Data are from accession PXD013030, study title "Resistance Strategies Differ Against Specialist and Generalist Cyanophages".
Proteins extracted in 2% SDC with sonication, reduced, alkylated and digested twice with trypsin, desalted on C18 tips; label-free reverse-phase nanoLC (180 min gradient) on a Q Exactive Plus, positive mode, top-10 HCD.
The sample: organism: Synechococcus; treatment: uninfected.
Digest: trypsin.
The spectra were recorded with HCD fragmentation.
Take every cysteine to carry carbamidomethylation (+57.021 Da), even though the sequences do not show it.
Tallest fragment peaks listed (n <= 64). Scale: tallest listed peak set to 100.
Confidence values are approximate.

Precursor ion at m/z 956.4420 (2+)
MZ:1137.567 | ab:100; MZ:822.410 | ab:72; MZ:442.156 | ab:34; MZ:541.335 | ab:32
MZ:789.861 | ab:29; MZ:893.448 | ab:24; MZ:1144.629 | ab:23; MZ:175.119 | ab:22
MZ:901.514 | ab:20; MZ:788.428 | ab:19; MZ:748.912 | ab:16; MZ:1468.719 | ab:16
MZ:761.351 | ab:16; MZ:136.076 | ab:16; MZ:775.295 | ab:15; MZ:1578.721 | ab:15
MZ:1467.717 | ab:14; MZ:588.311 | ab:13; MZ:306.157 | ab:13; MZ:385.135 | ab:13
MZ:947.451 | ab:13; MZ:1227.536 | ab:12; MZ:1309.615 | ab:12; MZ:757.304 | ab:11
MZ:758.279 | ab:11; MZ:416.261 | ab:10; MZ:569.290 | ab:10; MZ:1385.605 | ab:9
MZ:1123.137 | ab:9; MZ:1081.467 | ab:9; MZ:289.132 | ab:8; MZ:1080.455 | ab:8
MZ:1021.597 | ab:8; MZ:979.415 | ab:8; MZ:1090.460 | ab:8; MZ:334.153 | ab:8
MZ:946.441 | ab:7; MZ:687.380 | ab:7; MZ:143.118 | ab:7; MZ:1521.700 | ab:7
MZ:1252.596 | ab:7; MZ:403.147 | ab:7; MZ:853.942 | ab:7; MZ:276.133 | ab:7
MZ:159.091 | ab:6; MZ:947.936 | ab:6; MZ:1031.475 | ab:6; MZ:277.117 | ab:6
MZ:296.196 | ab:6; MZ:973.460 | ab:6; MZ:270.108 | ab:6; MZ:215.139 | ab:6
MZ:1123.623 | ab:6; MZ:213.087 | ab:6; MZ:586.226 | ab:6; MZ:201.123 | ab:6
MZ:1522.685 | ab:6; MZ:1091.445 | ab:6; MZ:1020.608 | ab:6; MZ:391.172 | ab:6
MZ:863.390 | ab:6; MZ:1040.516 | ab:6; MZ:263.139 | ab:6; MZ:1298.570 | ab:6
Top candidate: WFGPDGDPFAPQTSYAR
Confidence: very likely, 90%
Mods: none
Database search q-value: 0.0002
Precursor neutral mass: 1910.869 Da
Order taken from the database: P4-D5, P11-A16
Identified fragments: 175.119 y1+; 822.410 y7+; 893.448 y8+; 1040.516 y9+; 1137.567 y10+; 569.290 y10++; 1252.596 y11+; 1309.615 y12+; 1521.700 y14+; 761.351 y14++; 1578.721 y15+; 789.861 y15++; 863.390 y16++; 334.153 b2+; 391.172 b3+; 1090.460 b10+; 306.157 a2+; 213.087 internal PD; 270.108 internal GPD; 385.135 internal PDGD; 136.076 immonium Y; 159.091 immonium W